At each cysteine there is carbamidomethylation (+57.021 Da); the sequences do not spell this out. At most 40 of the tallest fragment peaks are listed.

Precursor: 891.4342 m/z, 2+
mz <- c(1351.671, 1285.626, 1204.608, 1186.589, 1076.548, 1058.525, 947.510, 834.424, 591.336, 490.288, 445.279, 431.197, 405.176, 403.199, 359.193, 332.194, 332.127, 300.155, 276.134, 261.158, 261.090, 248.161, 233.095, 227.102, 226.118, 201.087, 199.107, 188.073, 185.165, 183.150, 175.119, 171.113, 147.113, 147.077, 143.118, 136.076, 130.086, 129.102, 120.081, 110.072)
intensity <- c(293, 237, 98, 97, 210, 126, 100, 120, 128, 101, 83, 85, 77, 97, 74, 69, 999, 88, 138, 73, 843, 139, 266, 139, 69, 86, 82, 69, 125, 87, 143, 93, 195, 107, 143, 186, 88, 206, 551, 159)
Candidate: MEAVFQELNETLETK
Reliability: almost certain
Modifications: none
Formula: C77H124N18O28S
Theoretical neutral mass: 1780.8553 Da
Share of listed intensity explained: 75%
Bond coverage: 11 of 14
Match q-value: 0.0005
Observed mass: 1780.854 Da
Peak assignments:
- 120.081: imm. F
- 129.102: y1-H2O
- 130.086: y1-NH3
- 143.118: internal AV-CO
- 147.113: y1
- 171.113: internal AV
- 201.087: internal EA
- 233.095: a2
- 248.161: y2
- 261.090: b2
- 276.134: internal FQ
- 300.155: internal EAV
- 332.127: b3
- 359.193: y3-H2O
- 403.199: a4
- 405.176: internal FQE
- 431.197: b4
- 490.288: y4
- 591.336: y5
- 834.424: y7
- 947.510: y8
- 1076.548: y9
- 1186.589: y10-H2O
- 1204.608: y10
- 1351.671: y11

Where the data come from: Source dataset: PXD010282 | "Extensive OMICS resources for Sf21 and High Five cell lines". Species listed for the study: Spodoptera frugiperda and Trichoplusia ni. Conditions of this sample: strain: Sf21; material: cells; extract: tryptic peptides, high pH reversed-phase prefractionated; method: MaxQuant Andromeda peak list, HCD FTMS. Enzyme used for proteolysis: trypsin. Fragment peaks have been charge-reduced to 1+ wherever their charge could be determined.